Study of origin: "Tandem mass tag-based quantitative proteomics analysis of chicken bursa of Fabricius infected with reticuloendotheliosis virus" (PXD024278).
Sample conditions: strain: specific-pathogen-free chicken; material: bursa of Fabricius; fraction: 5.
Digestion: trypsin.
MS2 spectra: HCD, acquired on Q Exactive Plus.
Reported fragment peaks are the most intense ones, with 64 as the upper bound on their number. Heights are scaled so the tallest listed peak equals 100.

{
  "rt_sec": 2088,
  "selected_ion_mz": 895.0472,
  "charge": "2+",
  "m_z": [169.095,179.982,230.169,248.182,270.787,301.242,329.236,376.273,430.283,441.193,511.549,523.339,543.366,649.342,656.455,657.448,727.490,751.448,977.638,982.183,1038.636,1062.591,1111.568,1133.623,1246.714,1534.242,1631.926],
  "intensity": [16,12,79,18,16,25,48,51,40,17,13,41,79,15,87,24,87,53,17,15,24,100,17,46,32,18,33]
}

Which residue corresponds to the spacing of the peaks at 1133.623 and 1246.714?
The two peaks differ by 113.091; this matches leucine or isoleucine (L/I), residue mass 113.084.

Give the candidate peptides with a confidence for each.
1. [TMT6plex]-VTLLAPVN[Deamidated]EVFK[TMT6plex], 99%

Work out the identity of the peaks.
1062.59: y7, 727.49: b5, 656.46: b4, 230.17: tag ion, 543.37: b3, 751.45: y4, 376.27: y1, 329.24: b1, 1133.62: y8, 523.34: y2, 430.28: b2, 1246.71: y9, 301.24: a1, 1038.64: b8, 441.19: int PVN[Deamidated]E, 169.10: int AP

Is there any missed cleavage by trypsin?
Missed cleavages: none.